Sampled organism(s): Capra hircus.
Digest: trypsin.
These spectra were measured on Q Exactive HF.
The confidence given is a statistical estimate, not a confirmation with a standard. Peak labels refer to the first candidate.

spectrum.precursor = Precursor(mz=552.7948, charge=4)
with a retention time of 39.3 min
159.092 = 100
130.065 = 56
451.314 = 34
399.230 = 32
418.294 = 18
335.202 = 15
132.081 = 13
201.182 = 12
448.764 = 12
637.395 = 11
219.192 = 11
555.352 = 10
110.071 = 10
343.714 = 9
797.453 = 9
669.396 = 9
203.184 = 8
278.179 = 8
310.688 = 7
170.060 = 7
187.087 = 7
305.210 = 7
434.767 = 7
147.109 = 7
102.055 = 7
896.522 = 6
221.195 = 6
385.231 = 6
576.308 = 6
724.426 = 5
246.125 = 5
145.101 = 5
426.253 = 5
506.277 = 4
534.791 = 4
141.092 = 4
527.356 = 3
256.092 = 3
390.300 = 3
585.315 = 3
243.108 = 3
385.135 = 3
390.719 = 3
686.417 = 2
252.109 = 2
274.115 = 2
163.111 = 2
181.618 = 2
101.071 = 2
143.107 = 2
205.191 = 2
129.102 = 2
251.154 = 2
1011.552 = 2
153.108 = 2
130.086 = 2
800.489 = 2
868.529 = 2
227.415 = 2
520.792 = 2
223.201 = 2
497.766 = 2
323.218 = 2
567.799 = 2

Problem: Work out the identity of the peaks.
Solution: 101.071 -> imm Q, 102.055 -> imm E, 110.071 -> imm H, 159.092 -> imm W, 243.108 -> internal-NQ, 246.125 -> internal-WS-CO, 252.109 -> internal-HN, 274.115 -> internal-WS, 278.179 -> b2++, 305.210 -> cleaved tag, 310.688 -> y2-NH3++, 335.202 -> b3++, 390.300 -> a1, 390.719 -> b4-NH3++, 399.230 -> b4++, 418.294 -> b1, 448.764 -> b5++, 451.314 -> y1, 497.766 -> b6-NH3++, 506.277 -> b6++, 527.356 -> a2, 534.791 -> b7++, 555.352 -> b2, 576.308 -> b8-H2O++, 585.315 -> b8++, 637.395 -> y2, 669.396 -> b3, 724.426 -> y3, 797.453 -> b4, 868.529 -> a5, 896.522 -> b5, 1011.552 -> b6

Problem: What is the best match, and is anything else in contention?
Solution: [iTRAQ8plex]-LHNQVN[Deamidated]GTEWSWK[iTRAQ8plex]
Assignment confidence: very high

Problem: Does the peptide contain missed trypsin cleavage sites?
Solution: None were missed.

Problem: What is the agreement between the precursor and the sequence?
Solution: The mass error is -3.8 ppm, as the calculated m/z is 552.7969.

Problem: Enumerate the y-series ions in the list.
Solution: y1, y2 and y3.